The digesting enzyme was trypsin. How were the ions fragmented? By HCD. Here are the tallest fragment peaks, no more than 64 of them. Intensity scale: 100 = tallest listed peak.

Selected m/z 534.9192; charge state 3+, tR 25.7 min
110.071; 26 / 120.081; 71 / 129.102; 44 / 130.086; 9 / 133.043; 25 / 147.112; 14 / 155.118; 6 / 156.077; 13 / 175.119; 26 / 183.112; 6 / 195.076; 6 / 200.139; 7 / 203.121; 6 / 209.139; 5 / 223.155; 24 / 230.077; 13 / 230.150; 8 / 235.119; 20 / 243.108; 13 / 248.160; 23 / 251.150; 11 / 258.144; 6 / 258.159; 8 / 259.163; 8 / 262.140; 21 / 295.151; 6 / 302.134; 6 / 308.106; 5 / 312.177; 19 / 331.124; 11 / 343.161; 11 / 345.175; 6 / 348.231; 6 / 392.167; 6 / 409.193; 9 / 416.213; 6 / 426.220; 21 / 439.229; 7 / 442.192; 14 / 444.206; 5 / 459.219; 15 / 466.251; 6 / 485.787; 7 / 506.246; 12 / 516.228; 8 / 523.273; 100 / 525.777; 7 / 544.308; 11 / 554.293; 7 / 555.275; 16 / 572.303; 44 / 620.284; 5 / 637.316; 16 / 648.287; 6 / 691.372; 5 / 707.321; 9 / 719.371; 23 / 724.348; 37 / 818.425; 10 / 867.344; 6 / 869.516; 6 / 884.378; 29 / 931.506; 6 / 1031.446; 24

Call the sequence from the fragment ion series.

A neutral mass of 1601.736 Da follows from the precursor at m/z 534.9192 with charge 3+.

y series (read from the C-terminus; start 19.018, water plus a proton):
y1 175.119: +156.101 = R
y2 312.177: +137.058 = H
y3 426.220: +114.043 = N
y4 523.273: +97.053 = P
y5 637.316: +114.043 = N
y6 724.348: +87.032 = S
y7 884.378: +160.030 = C(+57.02)
y8 1031.446: +147.068 = F
Taking the last y ion from MH+ leaves 571.30 = a gap, left open

b ladder, starting at 1.007 for a proton, read from the N-terminus:
b2 230.150: +229.143 = a gap consistent with K + T
b3 345.175: +115.025 = maybe D
b4 459.219: +114.044 = N
b5 572.303: +113.084 = L/I
b6 719.371: +147.068 = F

Result: (229.143 Da)(115.025 Da)NLFC[+57.0215]SNPNHR, incomplete where a mass is shown. Any L could be I.

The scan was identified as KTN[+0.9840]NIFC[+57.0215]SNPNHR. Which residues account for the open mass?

KT accounts for the 229.143 gap (calc. 229.143).
N[+0.9840] accounts for the 115.025 gap (calc. 115.027).
Total: 1601.737 Da calculated, 1601.736 Da from the precursor.

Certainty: 0.85
Not ruled out: KTNN[+0.9840]IFC[+57.0215]SNPNHR (0.10)
Annotation for the first candidate: 175.119 y1 | 312.177 y2 | 426.220 y3 | 523.273 y4 | 262.140 y4++ | 637.316 y5 | 724.348 y6 | 884.378 y7 | 1031.446 y8 | 516.228 y8++ | 230.150 b2 | 345.175 b3 | 459.219 b4 | 572.303 b5 | 719.371 b6 | 295.151 y2-NH3 | 409.193 y3-NH3 | 506.246 y4-NH3 | 620.284 y5-NH3 | 707.321 y6-NH3 | 867.344 y7-NH3 | 442.192 b4-NH3 | 554.293 b5-H2O | 555.275 b5-NH3 | 544.308 a5 | 691.372 a6 | 230.077 int. N[+0.9840]N | 308.106 int. FC[+57.0215] | 331.124 int. TN[+0.9840]N | 343.161 int. N[+0.9840]NI | 444.206 int. TN[+0.9840]NI | 110.071 imm. H | 120.081 imm. F | 133.043 imm. C(cam)